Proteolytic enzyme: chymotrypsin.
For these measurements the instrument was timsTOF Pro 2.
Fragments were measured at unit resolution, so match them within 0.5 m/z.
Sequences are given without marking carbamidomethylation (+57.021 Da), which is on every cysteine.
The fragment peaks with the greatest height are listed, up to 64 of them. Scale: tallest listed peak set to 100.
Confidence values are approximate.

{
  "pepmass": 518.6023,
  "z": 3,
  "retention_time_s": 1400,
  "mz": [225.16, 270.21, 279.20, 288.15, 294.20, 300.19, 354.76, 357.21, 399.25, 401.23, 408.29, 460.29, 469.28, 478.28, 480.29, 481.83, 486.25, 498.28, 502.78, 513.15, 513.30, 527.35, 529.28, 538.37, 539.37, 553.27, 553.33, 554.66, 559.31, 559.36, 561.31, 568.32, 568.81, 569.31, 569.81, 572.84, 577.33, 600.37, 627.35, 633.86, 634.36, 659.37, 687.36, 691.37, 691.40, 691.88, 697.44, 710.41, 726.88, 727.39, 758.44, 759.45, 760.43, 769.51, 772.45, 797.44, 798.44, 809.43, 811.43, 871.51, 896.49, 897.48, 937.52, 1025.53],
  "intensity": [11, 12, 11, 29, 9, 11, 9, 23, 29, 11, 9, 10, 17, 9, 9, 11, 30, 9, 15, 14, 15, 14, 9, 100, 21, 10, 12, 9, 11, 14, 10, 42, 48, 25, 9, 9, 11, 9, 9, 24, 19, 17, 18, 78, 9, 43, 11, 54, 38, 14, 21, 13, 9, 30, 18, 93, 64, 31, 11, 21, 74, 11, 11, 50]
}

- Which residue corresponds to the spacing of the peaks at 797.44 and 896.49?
  A difference of 99.05 is observed; it matches valine (V), residue mass 99.07.

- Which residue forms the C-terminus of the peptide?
  Leucine or isoleucine, L/I.

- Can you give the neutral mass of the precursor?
  1552.785 Da = 3 × (m/z − 1.00728).

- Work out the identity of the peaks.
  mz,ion
538.37,y4
710.41,y6 +GD
797.44,y7 +S
399.25,y7++
896.49,y8 +V
1025.53,y9 +E
513.30,y9++
633.86,y11++ +LQ
691.37,y12++ +D
726.88,y13++ +A
288.15,b3 +TAD
529.28,b5 +LQ
401.23,b4 or y3
568.32,b11-H2O++ or y10-H2O++
577.33,y10++ or b11++
539.37,y4 13C
897.48,y8 13C

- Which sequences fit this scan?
  * TADLQEVSGDHRLL	0.99

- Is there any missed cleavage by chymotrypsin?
  After L4 and L13; 2 in total.

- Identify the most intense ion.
  m/z 538.37 is due to y4, that is, the last 4 residues (HRLL), charge 1+.